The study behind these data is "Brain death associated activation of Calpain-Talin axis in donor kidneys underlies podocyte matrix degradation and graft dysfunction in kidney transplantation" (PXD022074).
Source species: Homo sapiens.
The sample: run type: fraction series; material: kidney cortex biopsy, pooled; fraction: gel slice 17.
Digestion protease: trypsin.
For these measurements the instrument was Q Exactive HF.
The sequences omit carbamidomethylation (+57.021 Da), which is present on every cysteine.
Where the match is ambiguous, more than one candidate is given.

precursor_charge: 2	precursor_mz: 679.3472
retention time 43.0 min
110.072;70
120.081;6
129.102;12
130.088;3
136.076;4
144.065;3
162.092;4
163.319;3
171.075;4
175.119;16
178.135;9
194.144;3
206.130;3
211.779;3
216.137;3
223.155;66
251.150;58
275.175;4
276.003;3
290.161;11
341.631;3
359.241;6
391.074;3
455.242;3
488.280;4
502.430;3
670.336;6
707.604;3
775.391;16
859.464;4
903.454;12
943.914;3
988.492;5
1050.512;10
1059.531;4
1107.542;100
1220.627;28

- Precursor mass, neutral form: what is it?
  1356.680 Da = 2 × (m/z − 1.00728).

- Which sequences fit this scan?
  HLGFQSAEEALR - 99%

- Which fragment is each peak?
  {"175.119": "y1", "359.241": "y3", "488.280": "y4", "775.391": "y7", "903.454": "y8", "1050.512": "y9", "1107.542": "y10", "1220.627": "y11", "251.150": "b2", "455.242": "b4", "670.336": "b6", "290.161": "b3-H2O", "223.155": "a2", "110.072": "imm. H", "120.081": "imm. F"}

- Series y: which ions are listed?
  y1, y3, y4, y7, y8, y9, y10 and y11.

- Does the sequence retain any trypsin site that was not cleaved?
  There are none.

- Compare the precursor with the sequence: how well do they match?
  Calculation gives m/z 679.3466, hence an error of +0.9 ppm.

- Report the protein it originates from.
  Ketohexokinase (KHK, P50053), residues 198 to 209.